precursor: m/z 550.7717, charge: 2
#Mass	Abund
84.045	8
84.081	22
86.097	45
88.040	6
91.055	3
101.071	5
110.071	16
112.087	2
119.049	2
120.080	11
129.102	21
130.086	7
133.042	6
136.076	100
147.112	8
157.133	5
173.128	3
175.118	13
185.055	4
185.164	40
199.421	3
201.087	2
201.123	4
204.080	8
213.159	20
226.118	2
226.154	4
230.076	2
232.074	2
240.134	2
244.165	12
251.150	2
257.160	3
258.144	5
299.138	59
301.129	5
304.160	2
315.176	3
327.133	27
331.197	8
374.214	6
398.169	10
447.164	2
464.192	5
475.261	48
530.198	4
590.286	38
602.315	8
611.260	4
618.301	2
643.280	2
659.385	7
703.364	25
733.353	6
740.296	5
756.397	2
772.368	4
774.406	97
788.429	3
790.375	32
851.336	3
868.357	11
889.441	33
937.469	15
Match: YYAIDTGAAR, 0.99
PTMs: none | Calculated mass: 1099.5298 Da | Share of listed intensity explained: 57% | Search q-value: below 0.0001 | Residues whose order the peaks leave open: G7-A9
Assigned peaks:
- imm. L/I, 86.097
- imm. D, 88.040
- imm. R-NH3, 112.087
- imm. Y, 136.076
- y1, 175.118
- a2, 299.138
- b2, 327.133
- y4, 374.214
- b3, 398.169
- y5, 475.261
- y6, 590.286
- y7, 703.364
- y8-H2O, 756.397
- y8, 774.406
- y9, 937.469
Probably co-isolated: VIVGMAAESPK/2 at m/z 551.30, with y1 147.112, b2 213.159, y2 244.165, y3 331.197, y6 602.315, y7 733.353, y8 790.375, y9 889.441

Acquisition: The origin of the sample is Schistosoma mansoni. Digestion was done with trypsin. MS/MS acquired on Q Exactive HF.